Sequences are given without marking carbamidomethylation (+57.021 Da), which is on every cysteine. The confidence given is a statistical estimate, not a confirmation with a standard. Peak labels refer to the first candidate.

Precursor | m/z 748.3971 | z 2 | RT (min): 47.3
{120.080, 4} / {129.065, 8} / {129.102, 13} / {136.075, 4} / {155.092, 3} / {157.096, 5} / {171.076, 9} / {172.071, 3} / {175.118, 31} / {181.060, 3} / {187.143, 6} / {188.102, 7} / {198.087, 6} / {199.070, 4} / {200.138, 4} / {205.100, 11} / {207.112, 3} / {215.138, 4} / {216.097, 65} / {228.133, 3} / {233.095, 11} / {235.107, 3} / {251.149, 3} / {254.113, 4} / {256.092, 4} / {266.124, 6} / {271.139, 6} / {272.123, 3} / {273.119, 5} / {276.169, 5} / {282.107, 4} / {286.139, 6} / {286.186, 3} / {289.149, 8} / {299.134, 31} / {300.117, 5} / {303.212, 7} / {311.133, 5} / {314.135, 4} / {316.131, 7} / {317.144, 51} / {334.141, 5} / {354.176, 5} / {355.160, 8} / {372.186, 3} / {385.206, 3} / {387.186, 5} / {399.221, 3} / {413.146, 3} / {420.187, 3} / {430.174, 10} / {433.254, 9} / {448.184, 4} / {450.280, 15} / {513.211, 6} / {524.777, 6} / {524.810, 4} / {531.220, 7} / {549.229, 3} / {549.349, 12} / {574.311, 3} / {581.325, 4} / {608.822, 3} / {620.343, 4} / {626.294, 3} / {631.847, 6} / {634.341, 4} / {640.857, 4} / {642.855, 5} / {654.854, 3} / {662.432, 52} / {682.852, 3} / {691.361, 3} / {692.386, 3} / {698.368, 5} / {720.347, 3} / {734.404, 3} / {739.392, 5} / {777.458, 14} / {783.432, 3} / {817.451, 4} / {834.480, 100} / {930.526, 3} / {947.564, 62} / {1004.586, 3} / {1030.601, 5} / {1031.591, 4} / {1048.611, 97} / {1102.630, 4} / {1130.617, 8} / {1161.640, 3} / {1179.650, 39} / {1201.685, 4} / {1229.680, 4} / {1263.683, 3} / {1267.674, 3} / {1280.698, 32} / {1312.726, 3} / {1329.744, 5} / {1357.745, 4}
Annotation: 120.080: F immonium, 175.118: y1, 187.143: int TL-CO, 188.102: a2, 198.087: b2-H2O, 199.070: b2-NH3, 205.100: int TM-CO, 215.138: int TL, 216.097: b2, 233.095: int TM, 276.169: int FK, 286.139: int LGD, 286.186: y2-NH3, 289.149: a3, 299.134: b3-H2O, 300.117: b3-NH3, 303.212: y2, 316.131: int TMT-H2O, 317.144: b3, 334.141: int TMT, 385.206: int GDIV, 387.186: int TLGD, 399.221: int LGDI, 420.187: a4, 430.174: b4-H2O, 433.254: y3-NH3, 448.184: b4, 450.280: y3, 524.810: y9++, 531.220: b5-H2O, 549.229: b5, 549.349: y4, 581.325: y10-H2O++, 631.847: y11-H2O++, 640.857: y11++, 662.432: y5, 739.392: precursor-H2O++, 777.458: y6, 817.451: y7-NH3, 834.480: y7, 947.564: y8, 1030.601: y9-H2O, 1031.591: y9-NH3, 1048.611: y9, 1161.640: y10-H2O, 1179.650: y10, 1263.683: y11-NH3, 1280.698: y11
Possible identities:
- TNTMTLGDIVFKR (near certain, 99%)
Explained intensity: 78%
Cleavages seen: 11 of 12
Precursor neutral mass: 1494.780 Da
Order not shown by the fragments: T1-N2

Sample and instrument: The sample was sourced from Homo sapiens. Recorded for this sample: clinical group: histologically normal; time: fetal; material: liver; extract: basic reversed-phase peptide fractionation; method: basic reversed-phase fractionation, LTQ Orbitrap Elite; fraction: 02. Acquired with HCD fragmentation.